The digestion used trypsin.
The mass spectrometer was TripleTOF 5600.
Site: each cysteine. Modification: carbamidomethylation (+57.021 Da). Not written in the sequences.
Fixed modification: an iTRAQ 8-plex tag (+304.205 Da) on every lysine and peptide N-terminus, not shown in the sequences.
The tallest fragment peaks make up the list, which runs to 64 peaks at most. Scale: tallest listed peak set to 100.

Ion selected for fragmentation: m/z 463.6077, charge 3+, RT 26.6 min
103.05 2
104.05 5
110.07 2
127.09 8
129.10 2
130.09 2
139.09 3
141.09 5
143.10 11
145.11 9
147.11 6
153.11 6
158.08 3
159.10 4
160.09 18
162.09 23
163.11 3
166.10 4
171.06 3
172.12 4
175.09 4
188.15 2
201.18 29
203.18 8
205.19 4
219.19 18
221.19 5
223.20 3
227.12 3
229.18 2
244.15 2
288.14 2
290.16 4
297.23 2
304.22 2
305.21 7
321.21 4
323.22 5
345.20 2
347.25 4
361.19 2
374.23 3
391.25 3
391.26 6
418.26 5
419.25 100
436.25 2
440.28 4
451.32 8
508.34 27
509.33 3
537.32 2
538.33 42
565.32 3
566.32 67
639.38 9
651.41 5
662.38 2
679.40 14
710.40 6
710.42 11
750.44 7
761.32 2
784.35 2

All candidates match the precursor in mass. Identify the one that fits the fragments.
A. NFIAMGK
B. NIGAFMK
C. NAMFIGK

A
How many b and y ions match? 8 for A, 2 for B and 3 for C.

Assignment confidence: 0.99
Interpreted peaks: 104.05 = M immonium, 305.21 = cleaved tag, 391.26 = a1, 419.25 = b1, 451.32 = y1, 508.34 = y2, 538.33 = a2, 566.32 = b2, 639.38 = y3, 651.41 = a3, 662.38 = b3-NH3, 679.40 = b3, 710.42 = y4, 750.44 = b4